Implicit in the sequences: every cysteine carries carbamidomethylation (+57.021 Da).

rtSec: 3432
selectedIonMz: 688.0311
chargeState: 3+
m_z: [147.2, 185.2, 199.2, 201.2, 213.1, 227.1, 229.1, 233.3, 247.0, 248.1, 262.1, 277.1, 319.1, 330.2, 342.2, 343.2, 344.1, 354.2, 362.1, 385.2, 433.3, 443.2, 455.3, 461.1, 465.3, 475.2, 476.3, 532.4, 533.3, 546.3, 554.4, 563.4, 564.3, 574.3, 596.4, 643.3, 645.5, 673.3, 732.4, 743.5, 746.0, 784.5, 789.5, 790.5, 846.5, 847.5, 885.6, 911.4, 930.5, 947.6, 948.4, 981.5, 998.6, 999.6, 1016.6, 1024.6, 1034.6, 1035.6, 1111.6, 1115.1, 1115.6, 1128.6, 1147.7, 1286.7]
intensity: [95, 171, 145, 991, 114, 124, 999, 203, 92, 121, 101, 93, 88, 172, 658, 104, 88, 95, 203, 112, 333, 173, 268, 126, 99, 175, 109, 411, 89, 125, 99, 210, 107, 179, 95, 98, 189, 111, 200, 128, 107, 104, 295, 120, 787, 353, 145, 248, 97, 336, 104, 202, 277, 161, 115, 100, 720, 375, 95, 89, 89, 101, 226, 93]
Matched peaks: 147.2 -> y(1), 201.2 -> a(2), 229.1 -> b(2), 248.1 -> y(2), 319.1 -> y(3), 342.2 -> b(3), 433.3 -> y(4), 455.3 -> b(4), 532.4 -> y(5), 533.3 -> y(5) 13C, 554.4 -> b(5), 574.3 -> y(12)^2+, 645.5 -> y(6), 732.4 -> y(7), 784.5 -> b(7), 789.5 -> y(8), 790.5 -> y(8) 13C, 846.5 -> y(9), 847.5 -> y(9) 13C, 930.5 -> y(10)-NH3, 947.6 -> y(10), 948.4 -> y(10) 13C, 1016.6 -> y(11)-H2O, 1034.6 -> y(11), 1035.6 -> y(11) 13C, 1115.6 -> b(10), 1147.7 -> y(12)
Putative IDs: {"DLILVDDMISTGGSIVNATK": 0.99}
PTMs: none
Formula: C88H152N22O32S
Calculated monoisotopic mass: 2061.0664 Da
Precursor error: +2.5 ppm
Bonds covered: 17 of 19
Protein match: Ribose-phosphate pyrophosphokinase (Nmar_1774, A9A3X0)
Protein positions: 214-233
Species: Nitrosopumilus maritimus
Neutral mass: 2061.071 Da

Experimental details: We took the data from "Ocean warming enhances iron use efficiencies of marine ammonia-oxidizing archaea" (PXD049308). Sample organism: Nitrosopumilus maritimus SCM1. Experimental condition: strain: SCM1; material: whole cells; medium: trace metal clean medium with 1 mM ammonia. The protease here was trypsin. What were the spectra measured on? Orbitrap Fusion. Fragment m/z values are accurate only to about 0.5.